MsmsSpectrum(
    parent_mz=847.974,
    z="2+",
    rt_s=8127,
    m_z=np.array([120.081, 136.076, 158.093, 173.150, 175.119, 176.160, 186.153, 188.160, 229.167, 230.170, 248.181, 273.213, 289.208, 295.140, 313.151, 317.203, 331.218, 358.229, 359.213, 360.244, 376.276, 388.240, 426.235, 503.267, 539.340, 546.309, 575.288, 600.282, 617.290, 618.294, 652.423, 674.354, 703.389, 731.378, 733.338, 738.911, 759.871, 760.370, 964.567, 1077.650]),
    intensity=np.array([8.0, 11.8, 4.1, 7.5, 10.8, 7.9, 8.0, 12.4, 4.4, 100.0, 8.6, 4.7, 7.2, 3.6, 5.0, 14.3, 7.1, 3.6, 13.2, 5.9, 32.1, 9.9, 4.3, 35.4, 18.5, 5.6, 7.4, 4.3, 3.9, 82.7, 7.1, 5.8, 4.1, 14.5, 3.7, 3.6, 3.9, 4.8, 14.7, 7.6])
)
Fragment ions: 376.276: y1 +K(tmt), 539.340: y2 +Y, 652.423: y3 +L, 964.567: y6 +PTN, 1077.650: y7 +L, 317.203: b1 +(tmt)-S, 388.240: b2 +A, 503.267: b3 +D, 618.294: b4 +D, 731.378: b5 +L, 600.282: b4-18, 289.208: a1, 360.244: a2, 295.140: int(PTN-18), 313.151: int(PTN), 426.235: int(LPTN), 136.076: immonium Y, 230.170: intact tag
Ranked matches: {"(tmt)-SADDLPTNLYK(tmt)": 0.99}
Mods: a TMT 6/10/11-plex tag on the N-terminus and a TMT 6/10/11-plex tag on K11; Share of listed intensity explained: 73%; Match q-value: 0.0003; Neutral mass: 1693.933 Da

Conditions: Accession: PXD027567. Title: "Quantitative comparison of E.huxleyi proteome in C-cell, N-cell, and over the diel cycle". Sample species: Emiliania huxleyi. Cells sonicated in SDS buffer, FASP/on-filter tryptic digest, TMT labelling, C18 desalting; nanoLC (EASY-nLC 1000, C18, 4 h gradient) on Q Exactive HF. Peptides were produced with trypsin as the protease. Note that the data were acquired on Q Exactive HF with HCD fragmentation.